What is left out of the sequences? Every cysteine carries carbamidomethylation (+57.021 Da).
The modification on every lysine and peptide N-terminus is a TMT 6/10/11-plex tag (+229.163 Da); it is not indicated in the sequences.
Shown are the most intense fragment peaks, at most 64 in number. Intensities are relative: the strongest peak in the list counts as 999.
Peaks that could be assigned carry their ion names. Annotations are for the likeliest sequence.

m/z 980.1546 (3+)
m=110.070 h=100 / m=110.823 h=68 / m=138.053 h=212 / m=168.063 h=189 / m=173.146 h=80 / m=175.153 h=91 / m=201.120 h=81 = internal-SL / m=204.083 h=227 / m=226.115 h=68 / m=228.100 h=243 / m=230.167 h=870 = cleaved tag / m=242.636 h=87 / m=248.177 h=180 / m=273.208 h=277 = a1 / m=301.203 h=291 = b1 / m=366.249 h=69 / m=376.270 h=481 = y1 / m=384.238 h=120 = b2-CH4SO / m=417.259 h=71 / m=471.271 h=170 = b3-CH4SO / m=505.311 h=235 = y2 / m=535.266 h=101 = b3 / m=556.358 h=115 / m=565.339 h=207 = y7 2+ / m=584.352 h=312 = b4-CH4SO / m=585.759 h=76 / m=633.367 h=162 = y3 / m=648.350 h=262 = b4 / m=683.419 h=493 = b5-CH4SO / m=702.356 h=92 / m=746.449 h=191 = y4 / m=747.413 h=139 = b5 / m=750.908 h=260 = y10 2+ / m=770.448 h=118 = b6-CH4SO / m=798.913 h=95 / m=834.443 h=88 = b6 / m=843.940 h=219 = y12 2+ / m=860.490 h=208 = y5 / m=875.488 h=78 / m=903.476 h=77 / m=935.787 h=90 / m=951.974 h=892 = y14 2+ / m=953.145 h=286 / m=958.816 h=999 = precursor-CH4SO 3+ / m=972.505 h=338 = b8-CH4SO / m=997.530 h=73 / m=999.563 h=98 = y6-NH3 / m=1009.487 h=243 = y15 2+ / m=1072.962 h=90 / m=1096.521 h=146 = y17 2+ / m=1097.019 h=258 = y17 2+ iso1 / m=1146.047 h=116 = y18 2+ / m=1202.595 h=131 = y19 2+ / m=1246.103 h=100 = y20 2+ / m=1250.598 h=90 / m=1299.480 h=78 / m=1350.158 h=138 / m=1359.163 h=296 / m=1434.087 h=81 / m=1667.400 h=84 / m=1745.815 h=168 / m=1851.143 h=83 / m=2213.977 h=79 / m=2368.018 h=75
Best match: AM(ox)SLVSSDSEGEQNELRNLQEK (confidence 0.99)
Modified residues: oxidation on M2; Error: -11.4 ppm; Taxon: Mus musculus; Order not fixed by the main ion series: S9-E10, G11-E12, Q13-E15, L16-R17

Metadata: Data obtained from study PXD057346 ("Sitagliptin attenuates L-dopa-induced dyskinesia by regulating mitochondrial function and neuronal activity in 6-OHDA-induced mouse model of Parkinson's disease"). Origin (species): Mus musculus. Digestion enzyme: trypsin. The peptide ions were fragmented by HCD; the mass spectrometer was Orbitrap Exploris 240.